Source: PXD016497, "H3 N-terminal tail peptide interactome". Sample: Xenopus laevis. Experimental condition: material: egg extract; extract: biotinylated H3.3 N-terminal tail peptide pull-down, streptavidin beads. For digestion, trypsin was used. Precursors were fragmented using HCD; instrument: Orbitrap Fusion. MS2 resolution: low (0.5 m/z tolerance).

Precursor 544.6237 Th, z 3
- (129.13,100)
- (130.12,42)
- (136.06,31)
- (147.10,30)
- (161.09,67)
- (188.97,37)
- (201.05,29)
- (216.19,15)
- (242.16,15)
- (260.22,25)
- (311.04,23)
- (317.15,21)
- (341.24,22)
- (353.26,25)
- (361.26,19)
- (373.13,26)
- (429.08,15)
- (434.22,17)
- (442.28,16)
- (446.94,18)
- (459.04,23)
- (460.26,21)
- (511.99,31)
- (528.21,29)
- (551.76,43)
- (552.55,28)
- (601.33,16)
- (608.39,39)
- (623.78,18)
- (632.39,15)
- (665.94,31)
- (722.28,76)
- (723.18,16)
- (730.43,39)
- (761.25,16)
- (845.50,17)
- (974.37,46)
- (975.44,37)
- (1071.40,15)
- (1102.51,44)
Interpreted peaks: 129.13 (y1-H2O); 147.10 (y1); 161.09 (a2); 188.97 (b2); 242.16 (y2-H2O); 260.22 (y2); 373.13 (y3); 551.76 (y9^2+); 601.33 (y5); 608.39 (y10^2+); 665.94 (y11^2+); 722.28 (y12^2+); 730.43 (y6); 845.50 (y7); 974.37 (y8); 1102.51 (y9)
Sequence: GMLDIKEDEDLLLK [0.99]
Backbone bonds with an ion: 11 of 13 | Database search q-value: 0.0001 | From protein: GATA-type domain-containing protein (XELAEV_18006614mg, A0A974E1G0) | Organism: Xenopus laevis | Neutral mass: 1630.849 Da | Order not shown by the fragments: G1-M2, D10-L11